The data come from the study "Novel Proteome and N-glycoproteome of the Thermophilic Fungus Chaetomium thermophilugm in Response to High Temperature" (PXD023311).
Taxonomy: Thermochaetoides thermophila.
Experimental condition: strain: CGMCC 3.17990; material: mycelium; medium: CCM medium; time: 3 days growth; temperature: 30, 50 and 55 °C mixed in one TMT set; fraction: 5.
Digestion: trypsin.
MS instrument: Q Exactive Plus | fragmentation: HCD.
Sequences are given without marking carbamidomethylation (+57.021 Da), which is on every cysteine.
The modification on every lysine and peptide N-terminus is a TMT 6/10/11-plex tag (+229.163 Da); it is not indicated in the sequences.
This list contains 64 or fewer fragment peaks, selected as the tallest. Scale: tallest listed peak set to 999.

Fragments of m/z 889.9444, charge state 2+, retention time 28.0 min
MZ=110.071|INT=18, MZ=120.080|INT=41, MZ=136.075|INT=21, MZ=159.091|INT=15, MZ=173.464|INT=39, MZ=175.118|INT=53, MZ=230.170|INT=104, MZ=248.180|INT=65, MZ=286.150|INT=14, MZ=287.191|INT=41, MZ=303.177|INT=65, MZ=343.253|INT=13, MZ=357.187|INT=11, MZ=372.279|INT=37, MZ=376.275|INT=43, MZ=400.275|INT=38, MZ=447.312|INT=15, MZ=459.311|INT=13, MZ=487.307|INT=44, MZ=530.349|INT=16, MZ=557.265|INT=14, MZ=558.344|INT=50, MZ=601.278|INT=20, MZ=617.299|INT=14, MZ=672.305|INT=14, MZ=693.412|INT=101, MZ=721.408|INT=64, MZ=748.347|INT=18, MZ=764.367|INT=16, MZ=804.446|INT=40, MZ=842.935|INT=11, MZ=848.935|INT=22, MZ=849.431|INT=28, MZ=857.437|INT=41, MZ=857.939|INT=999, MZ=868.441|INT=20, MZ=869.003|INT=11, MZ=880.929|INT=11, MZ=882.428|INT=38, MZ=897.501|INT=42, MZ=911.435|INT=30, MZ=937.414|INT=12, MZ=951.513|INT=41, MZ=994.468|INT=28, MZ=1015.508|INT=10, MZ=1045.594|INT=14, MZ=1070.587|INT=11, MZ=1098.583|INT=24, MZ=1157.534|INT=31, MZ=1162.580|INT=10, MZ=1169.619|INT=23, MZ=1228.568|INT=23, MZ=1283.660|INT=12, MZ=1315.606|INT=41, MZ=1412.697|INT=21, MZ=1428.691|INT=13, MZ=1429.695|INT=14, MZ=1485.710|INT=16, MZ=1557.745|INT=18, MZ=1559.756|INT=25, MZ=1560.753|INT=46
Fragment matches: 175.118 y1, 303.177 y2, 617.299 y5, 764.367 y6, 911.435 y7, 287.191 b1, 400.275 b2, 487.307 b3, 558.344 b4, 721.408 b5, 868.441 b6, 1015.508 b7, 1162.580 b8, 286.150 y2-17, 994.468 y8-64, 1157.534 y9-64, 1228.568 y10-64, 1315.606 y11-64, 1428.691 y12-64, 804.446 b6-64, 951.513 b7-64, 1098.583 b8-64, 1169.619 b9-64, 1283.660 b10-64, 1412.697 b11-64, 372.279 a2, 459.311 a3, 530.349 a4, 693.412 a5, 857.939 precursor-64^2+, 880.929 precursor-18^2+, 120.080 F immonium, 136.075 Y immonium, 230.170 intact tag, 1429.695 y12-64 M+1
Putative IDs:
  GLSAYM[+15.9949]FFANEQR (0.90)
PTMs: oxidation on M6
Formula: C77[13C]4H120N19[15N]O23S
Precursor error: +4.6 ppm
Share of listed intensity explained: 77%
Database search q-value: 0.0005
Neutral mass: 1777.874 Da
Residues whose order the peaks leave open: A9-E11